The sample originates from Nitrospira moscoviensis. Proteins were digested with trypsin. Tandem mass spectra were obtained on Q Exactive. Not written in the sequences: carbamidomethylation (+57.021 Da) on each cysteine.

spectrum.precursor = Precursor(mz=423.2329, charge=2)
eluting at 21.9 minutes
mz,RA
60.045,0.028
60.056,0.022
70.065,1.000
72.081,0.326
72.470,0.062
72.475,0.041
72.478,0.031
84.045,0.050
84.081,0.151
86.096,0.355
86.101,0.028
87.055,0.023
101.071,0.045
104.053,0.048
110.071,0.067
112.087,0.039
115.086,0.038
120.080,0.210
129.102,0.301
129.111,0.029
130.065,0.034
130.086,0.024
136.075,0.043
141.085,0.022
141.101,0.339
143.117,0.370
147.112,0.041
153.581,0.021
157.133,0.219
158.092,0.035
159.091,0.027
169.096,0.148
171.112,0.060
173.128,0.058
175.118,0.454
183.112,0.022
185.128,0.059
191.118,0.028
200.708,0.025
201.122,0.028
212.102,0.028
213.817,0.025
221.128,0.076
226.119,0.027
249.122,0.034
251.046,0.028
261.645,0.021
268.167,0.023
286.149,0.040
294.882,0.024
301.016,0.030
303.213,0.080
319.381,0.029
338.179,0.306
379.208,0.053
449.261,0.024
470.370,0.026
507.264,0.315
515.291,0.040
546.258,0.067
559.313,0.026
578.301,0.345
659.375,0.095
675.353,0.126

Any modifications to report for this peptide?
Modifications to report: none.

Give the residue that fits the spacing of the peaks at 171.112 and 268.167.
Difference 97.055, in line with proline (P) (residue mass 97.053).

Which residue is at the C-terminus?
Arginine, R.

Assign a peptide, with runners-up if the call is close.
#1 AVPAGFQR 0.95

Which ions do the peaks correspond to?
imm(P) 70.065
imm(V) 72.081
imm(Q-NH3) 84.045
imm(Q) 101.071
imm(R-NH3) 112.087
imm(F) 120.080
internal-PA-CO 141.101
a(2)+ 143.117
y(1)-NH3+ 158.092
internal-PA 169.096
b(2)+ 171.112
y(1)+ 175.118
internal-PAG 226.119
b(3)+ 268.167
y(2)-NH3+ 286.149
y(6)++ 338.179
y(4)+ 507.264
y(5)+ 578.301
y(6)+ 675.353

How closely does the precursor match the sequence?
The mass error is -5.1 ppm, as the calculated m/z is 423.2350.